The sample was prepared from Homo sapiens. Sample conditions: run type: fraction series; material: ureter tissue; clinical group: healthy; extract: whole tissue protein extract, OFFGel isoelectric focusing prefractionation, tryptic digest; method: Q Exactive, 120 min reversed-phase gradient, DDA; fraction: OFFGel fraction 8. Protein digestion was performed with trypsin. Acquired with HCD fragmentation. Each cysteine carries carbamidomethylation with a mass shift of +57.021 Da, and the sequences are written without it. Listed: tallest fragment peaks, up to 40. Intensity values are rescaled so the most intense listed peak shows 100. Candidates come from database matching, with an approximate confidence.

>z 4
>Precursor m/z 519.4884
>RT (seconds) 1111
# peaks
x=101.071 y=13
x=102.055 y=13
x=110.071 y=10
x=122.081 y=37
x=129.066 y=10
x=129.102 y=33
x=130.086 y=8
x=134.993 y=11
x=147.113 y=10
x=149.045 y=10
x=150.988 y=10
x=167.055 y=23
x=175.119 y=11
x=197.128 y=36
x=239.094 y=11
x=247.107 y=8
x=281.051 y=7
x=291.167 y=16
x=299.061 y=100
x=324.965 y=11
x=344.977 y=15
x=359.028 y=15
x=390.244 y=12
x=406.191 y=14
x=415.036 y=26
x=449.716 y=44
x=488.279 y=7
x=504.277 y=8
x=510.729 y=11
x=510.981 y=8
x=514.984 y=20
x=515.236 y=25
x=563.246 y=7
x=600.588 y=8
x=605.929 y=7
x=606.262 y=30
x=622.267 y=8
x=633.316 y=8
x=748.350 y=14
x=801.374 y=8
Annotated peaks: 147.113 y1 | 291.167 y3 | 406.191 y4 | 622.267 y6 | 129.102 y1-18 | 130.086 y1-17 | 101.071 a1 | 514.984 precursor-18(4+) | 515.236 precursor-17(4+) | 102.055 imm E | 110.071 imm H
Possible identities:
- QIQESEHMKVENSEN[+0.9840]GSK - 0.60
Measured neutral mass: 2073.924 Da